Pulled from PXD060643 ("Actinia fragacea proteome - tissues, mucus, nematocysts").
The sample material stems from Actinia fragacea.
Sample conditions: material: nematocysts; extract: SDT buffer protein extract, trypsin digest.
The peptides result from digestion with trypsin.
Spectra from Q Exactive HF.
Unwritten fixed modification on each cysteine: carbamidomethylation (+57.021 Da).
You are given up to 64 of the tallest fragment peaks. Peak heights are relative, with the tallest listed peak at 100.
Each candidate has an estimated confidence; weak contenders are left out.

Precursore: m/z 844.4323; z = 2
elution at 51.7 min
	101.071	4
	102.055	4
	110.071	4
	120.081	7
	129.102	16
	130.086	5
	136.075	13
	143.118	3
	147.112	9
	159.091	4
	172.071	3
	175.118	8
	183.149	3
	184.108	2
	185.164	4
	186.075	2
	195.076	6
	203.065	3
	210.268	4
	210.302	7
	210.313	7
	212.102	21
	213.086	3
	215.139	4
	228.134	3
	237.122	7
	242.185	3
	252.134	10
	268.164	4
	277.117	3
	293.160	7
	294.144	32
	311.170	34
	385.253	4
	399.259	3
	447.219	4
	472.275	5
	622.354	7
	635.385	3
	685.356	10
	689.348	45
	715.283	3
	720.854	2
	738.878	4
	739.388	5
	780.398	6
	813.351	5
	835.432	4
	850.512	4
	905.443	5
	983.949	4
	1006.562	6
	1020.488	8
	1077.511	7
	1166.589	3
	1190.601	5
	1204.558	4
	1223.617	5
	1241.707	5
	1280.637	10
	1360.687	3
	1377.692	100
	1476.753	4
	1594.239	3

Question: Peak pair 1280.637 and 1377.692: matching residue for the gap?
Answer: The two peaks differ by 97.055; this matches proline (P), residue mass 97.053.

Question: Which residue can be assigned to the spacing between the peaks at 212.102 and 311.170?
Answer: Observed difference: 99.068. Matching residue: valine (V). Residue mass: 99.068.

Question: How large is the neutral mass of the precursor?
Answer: The value is 1686.850 Da, the product of (m/z − 1.00728) and 2.

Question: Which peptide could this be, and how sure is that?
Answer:
1) NPVPGGCGGGTVLFVTR	confident, 99%

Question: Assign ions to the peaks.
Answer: 120.081 is imm. F, 172.071 is internal-GGG, 175.118 is y1, 184.108 is a2, 195.076 is b2-NH3, 212.102 is b2, 293.160 is b3-H2O, 294.144 is b3-NH3, 311.170 is b3, 635.385 is y5, 689.348 is y14²⁺, 738.878 is y15²⁺, 835.432 is precursor-H2O²⁺, 1006.562 is y10, 1166.589 is y11, 1223.617 is y12, 1280.637 is y13, 1377.692 is y14, 1476.753 is y15
Further peaks fit a co-eluting peptide: ATIIVLGPGDEPPPPSK/2 at m/z 844.46, with 147.112 is y1, 399.259 is b4, 622.354 is y6, 1077.511 is y11, 1190.601 is y12